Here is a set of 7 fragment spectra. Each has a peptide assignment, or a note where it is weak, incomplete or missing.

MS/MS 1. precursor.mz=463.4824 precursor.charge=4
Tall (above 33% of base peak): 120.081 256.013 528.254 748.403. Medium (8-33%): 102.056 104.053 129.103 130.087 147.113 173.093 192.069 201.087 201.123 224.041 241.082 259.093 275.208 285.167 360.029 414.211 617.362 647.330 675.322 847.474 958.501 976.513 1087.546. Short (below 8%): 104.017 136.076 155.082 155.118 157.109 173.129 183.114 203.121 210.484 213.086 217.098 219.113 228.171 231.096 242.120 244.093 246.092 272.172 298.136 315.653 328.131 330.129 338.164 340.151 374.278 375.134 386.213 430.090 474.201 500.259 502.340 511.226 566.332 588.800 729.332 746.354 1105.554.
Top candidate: RQENFAEEVMN(deam)QVKK
Probability: 95%
Close rivals: none in contention
Mass error: +0.7 ppm
Species: Bacillus subtilis
Observed mass: 1849.900 Da
Assigned peaks:
- 102.056: E immonium
- 104.053: M immonium
- 120.081: F immonium
- 129.103: y1-H2O
- 130.087: y1-NH3
- 147.113: y1
- 173.093: int AE-CO
- 201.087: int AE
- 219.113: int FA
- 228.171: int VK
- 231.096: int EE-CO
- 241.082: int EE-H2O
- 244.093: int EN
- 259.093: int EE
- 275.208: y2
- 285.167: b2
- 330.129: int AEE
- 338.164: b5 2+
- 374.278: y3
- 375.134: int MN(deam)Q
- 386.213: a3
- 414.211: b3
- 474.201: int VMN(deam)Q
- 500.259: a4
- 502.340: y4
- 511.226: b4-NH3
- 528.254: b4
- 588.800: y10 2+
- 617.362: y5
- 647.330: a5
- 675.322: b5
- 729.332: b6-NH3
- 746.354: b6
- 748.403: y6
- 847.474: y7
- 958.501: y8-H2O
- 976.513: y8
- 1087.546: y9-H2O
- 1105.554: y9

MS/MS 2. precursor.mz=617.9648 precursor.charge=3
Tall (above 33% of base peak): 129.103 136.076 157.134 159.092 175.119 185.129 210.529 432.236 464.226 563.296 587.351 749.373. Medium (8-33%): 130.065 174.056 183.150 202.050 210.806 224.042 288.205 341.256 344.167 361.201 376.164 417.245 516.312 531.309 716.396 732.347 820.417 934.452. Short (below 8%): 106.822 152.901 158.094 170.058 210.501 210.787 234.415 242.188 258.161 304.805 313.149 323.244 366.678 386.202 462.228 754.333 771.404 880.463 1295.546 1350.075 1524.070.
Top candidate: KIVSDGNGM(ox)NAWVAW(diox)R
Probability: 65%
Close rivals: KIVSDGNGM(ox)NAW(diox)VAWR (prob. 25%)
Species: Gallus gallus
Observed mass: 1850.873 Da
Assigned peaks under the best match:
- 158.094: y1-NH3
- 159.092: W immonium
- 175.119: y1
- 242.188: b2
- 323.244: b3-H2O
- 341.256: b3
- 366.678: y5-NH3 2+
- 376.164: y2-NH3
- 386.202: b8 2+
- 464.226: y3
- 563.296: y4
- 732.347: y5-NH3
- 749.373: y5
- 771.404: b8
- 820.417: y6
- 934.452: y7

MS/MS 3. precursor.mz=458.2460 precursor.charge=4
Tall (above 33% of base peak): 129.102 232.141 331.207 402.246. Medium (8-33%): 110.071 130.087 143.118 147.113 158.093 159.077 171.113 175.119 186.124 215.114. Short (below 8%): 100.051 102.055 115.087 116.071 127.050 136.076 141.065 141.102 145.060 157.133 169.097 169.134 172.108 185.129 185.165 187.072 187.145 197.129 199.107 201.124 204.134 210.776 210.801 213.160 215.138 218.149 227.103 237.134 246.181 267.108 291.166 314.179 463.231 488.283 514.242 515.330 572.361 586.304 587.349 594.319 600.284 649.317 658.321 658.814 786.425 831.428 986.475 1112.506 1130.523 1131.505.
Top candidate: GKPEHVHTLN(deam)GSGLAVGR
Probability: 95%
Close rivals: none in contention
Mass error: +0.3 ppm
Species: Bacillus subtilis
Observed mass: 1828.955 Da
Assigned peaks:
- 102.055: E immonium
- 110.071: H immonium
- 127.050: int GS-H2O
- 143.118: int GL-CO
- 145.060: int GS
- 157.133: int LA-CO
- 158.093: y1-NH3
- 169.097: b2-NH3
- 171.113: int GL
- 175.119: y1
- 185.129: int LA
- 186.124: b2
- 187.145: int TL-CO
- 197.129: int TL-H2O
- 199.107: int PE-CO
- 215.114: y2-NH3
- 215.138: int TL
- 227.103: int PE
- 232.141: y2
- 237.134: int HV
- 267.108: int EH
- 314.179: y3-NH3
- 331.207: y3
- 402.246: y4
- 463.231: int PEHV
- 515.330: y5
- 586.304: b11 2+
- 600.284: int PEHVH
- 649.317: b13-H2O 2+
- 658.321: b13 2+
- 831.428: y9

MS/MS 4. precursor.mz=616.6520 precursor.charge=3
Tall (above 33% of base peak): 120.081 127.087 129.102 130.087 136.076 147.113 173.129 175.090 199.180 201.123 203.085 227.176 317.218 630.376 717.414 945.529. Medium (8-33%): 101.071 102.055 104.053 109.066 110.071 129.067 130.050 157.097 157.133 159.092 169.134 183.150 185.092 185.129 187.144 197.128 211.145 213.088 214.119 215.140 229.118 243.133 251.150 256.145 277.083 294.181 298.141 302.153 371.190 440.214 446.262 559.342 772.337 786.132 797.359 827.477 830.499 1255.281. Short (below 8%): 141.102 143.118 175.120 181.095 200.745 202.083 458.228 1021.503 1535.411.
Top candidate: AMVNSGETIDLSAIEGIK
Probability: 99%
Close rivals: none in contention
Mass error: -0.2 ppm
Species: Bacillus subtilis
Observed mass: 1846.934 Da
Assigned peaks:
- 102.055: E immonium
- 104.053: M immonium
- 129.102: y1-H2O
- 130.087: y1-NH3
- 147.113: y1
- 175.090: a2
- 203.085: b2
- 302.153: b3
- 317.218: y3
- 371.190: int AIEG
- 446.262: y4
- 559.342: y5
- 630.376: y6
- 717.414: y7
- 772.337: b8-H2O
- 830.499: y8
- 945.529: y9

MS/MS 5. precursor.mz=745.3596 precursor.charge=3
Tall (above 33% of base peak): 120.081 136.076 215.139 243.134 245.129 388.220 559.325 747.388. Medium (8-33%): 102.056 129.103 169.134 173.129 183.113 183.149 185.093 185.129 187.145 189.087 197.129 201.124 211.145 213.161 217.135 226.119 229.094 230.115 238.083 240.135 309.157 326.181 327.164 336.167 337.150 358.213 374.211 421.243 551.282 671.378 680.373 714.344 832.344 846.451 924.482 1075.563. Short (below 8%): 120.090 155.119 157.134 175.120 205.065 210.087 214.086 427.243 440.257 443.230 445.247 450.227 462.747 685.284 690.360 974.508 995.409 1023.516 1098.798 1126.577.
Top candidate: PQENN(deam)TFYITTPIYYPSGK
Probability: 55%
Close rivals: PQEN(deam)NTFYITTPIYYPSGK (prob. 40%)
Species: Bacillus subtilis
Observed mass: 2233.057 Da
Assigned peaks under the best match:
- 102.056: E immonium
- 120.081: F immonium
- 129.103: y1-H2O
- 136.076: Y immonium
- 226.119: b2
- 327.164: a3
- 337.150: b3-H2O
- 388.220: y4
- 462.747: y8 2+
- 551.282: y5
- 685.284: b6
- 714.344: y6
- 832.344: b7
- 924.482: y8
- 995.409: b8
- 1126.577: y10

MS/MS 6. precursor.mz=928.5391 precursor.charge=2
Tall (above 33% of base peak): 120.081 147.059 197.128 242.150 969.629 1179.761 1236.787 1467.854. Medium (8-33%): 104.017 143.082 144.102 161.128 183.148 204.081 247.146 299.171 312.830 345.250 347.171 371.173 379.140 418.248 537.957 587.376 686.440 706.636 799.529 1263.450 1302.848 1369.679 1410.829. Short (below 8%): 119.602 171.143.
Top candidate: not identified
Observed mass: 1855.064 Da

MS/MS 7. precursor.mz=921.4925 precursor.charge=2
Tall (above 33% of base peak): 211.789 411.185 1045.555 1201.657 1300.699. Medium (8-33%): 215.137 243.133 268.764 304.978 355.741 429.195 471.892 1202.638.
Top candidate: EIADIVGVQ[-17.0265]LGKC[+71.0371]SVTR
Probability: 35%
Close rivals: none in contention
Observed mass: 1840.970 Da
Assigned peaks:
- 215.137: a2
- 243.133: b2
- 411.185: b4-H2O
- 429.195: b4
- 1045.555: y9
- 1201.657: y11
- 1300.699: y12

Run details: The sample was taken from Bacillus subtilis subsp. subtilis str. 168. Enzyme used for proteolysis: trypsin. For these measurements the instrument was Q Exactive.